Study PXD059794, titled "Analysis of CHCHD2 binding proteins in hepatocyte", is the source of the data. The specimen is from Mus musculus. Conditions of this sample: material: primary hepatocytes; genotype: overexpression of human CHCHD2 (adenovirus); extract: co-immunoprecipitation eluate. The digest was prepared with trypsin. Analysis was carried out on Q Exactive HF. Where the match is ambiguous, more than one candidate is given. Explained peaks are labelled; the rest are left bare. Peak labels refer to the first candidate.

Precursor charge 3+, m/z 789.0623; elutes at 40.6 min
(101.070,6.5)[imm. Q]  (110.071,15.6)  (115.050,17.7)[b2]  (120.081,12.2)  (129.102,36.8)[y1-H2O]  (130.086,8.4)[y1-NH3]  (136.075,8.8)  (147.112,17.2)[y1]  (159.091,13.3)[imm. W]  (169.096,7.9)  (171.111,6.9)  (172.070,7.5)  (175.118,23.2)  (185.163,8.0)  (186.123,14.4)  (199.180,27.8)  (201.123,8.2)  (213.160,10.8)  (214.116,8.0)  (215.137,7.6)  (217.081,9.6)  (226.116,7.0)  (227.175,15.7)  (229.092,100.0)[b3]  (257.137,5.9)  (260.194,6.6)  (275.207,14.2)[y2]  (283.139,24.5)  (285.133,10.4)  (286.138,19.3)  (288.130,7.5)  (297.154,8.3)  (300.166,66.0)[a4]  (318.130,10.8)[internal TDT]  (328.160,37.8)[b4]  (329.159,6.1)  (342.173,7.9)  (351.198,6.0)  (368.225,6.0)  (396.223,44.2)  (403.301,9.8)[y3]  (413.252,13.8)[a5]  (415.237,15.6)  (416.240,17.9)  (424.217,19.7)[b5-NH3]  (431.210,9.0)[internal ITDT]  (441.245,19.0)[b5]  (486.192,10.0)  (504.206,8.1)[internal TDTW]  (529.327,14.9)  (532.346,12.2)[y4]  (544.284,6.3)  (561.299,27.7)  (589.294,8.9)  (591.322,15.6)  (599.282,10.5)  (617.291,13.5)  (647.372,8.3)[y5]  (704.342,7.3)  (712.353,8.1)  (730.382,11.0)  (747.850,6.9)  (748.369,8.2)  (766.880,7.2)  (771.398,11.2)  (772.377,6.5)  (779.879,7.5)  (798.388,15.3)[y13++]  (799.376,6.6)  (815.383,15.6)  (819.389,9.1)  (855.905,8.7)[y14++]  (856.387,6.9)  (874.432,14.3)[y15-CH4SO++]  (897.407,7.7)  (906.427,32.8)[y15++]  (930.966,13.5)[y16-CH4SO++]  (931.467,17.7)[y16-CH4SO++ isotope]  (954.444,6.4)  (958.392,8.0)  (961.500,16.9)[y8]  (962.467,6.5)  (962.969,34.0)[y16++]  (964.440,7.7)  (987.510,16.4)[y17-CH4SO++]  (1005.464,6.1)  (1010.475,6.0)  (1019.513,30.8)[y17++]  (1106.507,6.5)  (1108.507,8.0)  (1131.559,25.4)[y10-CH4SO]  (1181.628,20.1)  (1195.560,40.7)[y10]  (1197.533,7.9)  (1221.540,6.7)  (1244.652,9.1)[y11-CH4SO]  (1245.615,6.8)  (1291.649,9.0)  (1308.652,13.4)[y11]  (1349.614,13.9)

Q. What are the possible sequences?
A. GGNVLITDTWISM(ox)GQEDEKKK (99%)

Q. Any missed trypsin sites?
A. Yes, 2: after K19 and K20.

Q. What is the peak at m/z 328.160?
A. At m/z 328.160: b4, corresponding to the first 4 residues (GGNV), charge 1+.

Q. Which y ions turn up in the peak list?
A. y1, y2, y3, y4, y5, y8, y10, y11, y13, y14, y15, y16 and y17.